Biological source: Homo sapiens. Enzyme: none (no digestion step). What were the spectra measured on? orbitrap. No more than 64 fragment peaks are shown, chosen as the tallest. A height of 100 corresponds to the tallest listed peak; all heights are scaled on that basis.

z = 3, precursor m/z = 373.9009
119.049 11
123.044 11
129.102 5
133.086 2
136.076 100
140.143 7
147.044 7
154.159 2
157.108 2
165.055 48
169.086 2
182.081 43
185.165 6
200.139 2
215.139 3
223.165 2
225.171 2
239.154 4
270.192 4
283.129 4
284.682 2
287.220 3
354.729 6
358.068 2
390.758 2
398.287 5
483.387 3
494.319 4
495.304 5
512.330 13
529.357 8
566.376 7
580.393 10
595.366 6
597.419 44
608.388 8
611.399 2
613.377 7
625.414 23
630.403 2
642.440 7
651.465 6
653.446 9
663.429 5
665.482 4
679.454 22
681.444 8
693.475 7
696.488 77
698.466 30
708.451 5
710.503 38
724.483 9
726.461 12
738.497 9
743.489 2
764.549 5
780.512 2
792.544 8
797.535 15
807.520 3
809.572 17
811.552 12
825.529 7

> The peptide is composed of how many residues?
The peptide is 9 residues long.

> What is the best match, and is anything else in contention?
  RLKNLVLTY: high, 99%

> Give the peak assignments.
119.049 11 ?
123.044 11 ?
129.102 5 ?
133.086 2 ?
136.076 100 immonium Y
140.143 7 ?
147.044 7 ?
154.159 2 ?
157.108 2 ?
165.055 48 ?
169.086 2 ?
182.081 43 y1
185.165 6 ?
200.139 2 ?
215.139 3 ?
223.165 2 ?
225.171 2 ?
239.154 4 ?
270.192 4 b2
283.129 4 y2
284.682 2 ?
287.220 3 ?
354.729 6 ?
358.068 2 ?
390.758 2 ?
398.287 5 b3
483.387 3 ?
494.319 4 b4-18
495.304 5 b4-17
512.330 13 b4
529.357 8 ?
566.376 7 ?
580.393 10 ?
595.366 6 ?
597.419 44 a5
608.388 8 b5-17
611.399 2 ?
613.377 7 ?
625.414 23 b5
630.403 2 ?
642.440 7 ?
651.465 6 ?
653.446 9 ?
663.429 5 ?
665.482 4 ?
679.454 22 ?
681.444 8 ?
693.475 7 ?
696.488 77 a6
698.466 30 ?
708.451 5 ?
710.503 38 ?
724.483 9 b6
726.461 12 ?
738.497 9 ?
743.489 2 ?
764.549 5 ?
780.512 2 ?
792.544 8 ?
797.535 15 ?
807.520 3 ?
809.572 17 ?
811.552 12 ?
825.529 7 ?

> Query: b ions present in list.
b2, b3, b4, b5 and b6.

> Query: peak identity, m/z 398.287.
That's b3 at m/z 398.287, in other words the first 3 residues (RLK), charge 1+.

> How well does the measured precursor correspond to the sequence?
By calculation the m/z is 373.9010, which means an error of -0.3 ppm.